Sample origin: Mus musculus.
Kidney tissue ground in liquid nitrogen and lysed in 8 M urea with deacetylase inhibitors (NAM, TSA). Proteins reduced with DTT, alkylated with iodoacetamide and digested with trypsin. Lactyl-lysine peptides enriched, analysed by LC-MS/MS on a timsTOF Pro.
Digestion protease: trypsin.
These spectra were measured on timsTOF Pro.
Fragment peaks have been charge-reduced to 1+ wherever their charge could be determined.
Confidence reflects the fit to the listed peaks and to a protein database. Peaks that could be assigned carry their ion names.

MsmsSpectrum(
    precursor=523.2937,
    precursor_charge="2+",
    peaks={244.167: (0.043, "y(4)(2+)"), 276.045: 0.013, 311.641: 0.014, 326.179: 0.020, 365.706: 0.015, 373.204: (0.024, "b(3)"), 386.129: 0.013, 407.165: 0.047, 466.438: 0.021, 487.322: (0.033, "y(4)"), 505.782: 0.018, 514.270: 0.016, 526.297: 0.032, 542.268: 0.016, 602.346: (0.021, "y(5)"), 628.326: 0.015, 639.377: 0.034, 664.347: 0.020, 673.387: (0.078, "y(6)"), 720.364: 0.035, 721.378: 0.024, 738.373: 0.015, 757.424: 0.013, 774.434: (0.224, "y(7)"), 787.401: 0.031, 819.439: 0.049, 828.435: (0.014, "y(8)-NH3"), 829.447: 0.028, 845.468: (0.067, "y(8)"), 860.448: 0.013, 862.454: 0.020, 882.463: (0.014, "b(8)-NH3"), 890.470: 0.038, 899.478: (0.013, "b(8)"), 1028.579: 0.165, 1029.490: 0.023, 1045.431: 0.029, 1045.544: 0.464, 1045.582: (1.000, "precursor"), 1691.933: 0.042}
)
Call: K(lac)ATADNLIK
Probability: 0.90
PTMs: lactylation on K1
Formula: C45H80N12O16
Intensity explained: 54%
Cleavages seen: 6 of 8
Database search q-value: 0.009
Neutral mass: 1044.573 Da
Stretches of unproven order: N6-I8